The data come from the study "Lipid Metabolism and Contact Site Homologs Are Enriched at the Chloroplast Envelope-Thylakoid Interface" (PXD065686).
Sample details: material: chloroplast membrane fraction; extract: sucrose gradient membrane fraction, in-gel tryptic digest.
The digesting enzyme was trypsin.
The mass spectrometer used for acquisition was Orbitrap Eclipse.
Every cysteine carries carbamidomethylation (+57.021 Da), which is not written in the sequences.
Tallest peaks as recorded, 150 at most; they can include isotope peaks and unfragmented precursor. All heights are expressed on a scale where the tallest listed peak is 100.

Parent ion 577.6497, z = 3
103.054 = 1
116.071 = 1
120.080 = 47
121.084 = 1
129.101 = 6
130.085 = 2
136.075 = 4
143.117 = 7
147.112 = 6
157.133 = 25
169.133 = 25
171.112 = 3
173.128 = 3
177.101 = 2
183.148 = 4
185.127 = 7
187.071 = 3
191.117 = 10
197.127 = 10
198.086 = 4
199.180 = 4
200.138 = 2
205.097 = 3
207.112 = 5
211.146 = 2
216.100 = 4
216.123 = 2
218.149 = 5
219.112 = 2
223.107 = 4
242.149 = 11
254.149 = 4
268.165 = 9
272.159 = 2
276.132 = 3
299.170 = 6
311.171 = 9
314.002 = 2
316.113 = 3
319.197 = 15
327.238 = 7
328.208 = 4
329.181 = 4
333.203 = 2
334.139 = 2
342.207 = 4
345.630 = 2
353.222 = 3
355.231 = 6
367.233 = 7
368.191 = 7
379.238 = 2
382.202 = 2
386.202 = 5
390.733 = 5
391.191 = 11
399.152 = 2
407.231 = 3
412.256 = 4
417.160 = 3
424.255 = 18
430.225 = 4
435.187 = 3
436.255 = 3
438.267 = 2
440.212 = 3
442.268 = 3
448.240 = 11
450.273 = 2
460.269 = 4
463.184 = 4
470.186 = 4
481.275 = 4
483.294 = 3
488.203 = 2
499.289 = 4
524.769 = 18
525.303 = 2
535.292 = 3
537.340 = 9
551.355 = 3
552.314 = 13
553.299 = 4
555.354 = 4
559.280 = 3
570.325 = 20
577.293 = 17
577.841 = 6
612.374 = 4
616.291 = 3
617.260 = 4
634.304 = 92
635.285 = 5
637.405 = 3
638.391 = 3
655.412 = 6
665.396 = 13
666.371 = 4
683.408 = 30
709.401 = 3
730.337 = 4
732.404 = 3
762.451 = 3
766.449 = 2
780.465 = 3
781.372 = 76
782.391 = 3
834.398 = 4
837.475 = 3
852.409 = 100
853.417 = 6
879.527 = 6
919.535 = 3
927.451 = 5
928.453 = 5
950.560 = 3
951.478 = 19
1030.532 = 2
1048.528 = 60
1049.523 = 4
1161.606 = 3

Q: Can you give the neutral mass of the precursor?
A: 1729.927 Da, found by subtracting 1.00728 from the m/z and multiplying the difference by 3.

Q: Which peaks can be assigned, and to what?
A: 852.41: y8; 634.30: y6; 781.37: y7; 1048.53: y10; 120.08: imm. F; 683.41: b7; 157.13: a2; 169.13: int PV-CO; 570.33: b6; 951.48: y9; 524.77: y10^2; 319.20: y3; 665.40: b7-H2O; 552.31: b6-H2O; 242.15: b3; 391.19: y7^2; 448.24: y4; 197.13: int PV; 191.12: int AF-CO; 311.17: int LQS-H2O; 268.17: int PVA; 327.24: a4; 185.13: b2; 143.12: int LG-CO; 299.17: int GLQ; 147.11: y1; 355.23: b4; 655.41: a7; 879.53: b9; 129.10: y1-H2O; 853.42: y8 isotope; 218.15: y2; 386.20: int GLQS; 553.30: b6-NH3; 329.18: int LQS; 1049.52: y10 isotope; 183.15: int LP-CO; 834.40: y8-H2O; 216.10: int QS; 463.18: int FGEE; 430.23: y4-H2O; 412.26: int LGLQ; 198.09: int QS-H2O; 762.45: b8-H2O; 950.56: b10; 187.07: int GE; 616.29: y6-H2O; 483.29: b5; 442.27: int LQSL; 316.11: int GEE; 780.47: b8; 205.10: int FG; 417.16: int GEET; 171.11: int LG; 276.13: int AFG; 1161.61: y11; 130.09: y1-NH3; 1030.53: y10-H2O; 200.14: y2-H2O; 219.11: int AF; 334.14: int FGE; 211.15: int LP; 177.10: int FG-CO; 121.08: imm. F isotope

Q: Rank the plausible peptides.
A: ALGLQSLPVAFGEETAK, probability 99%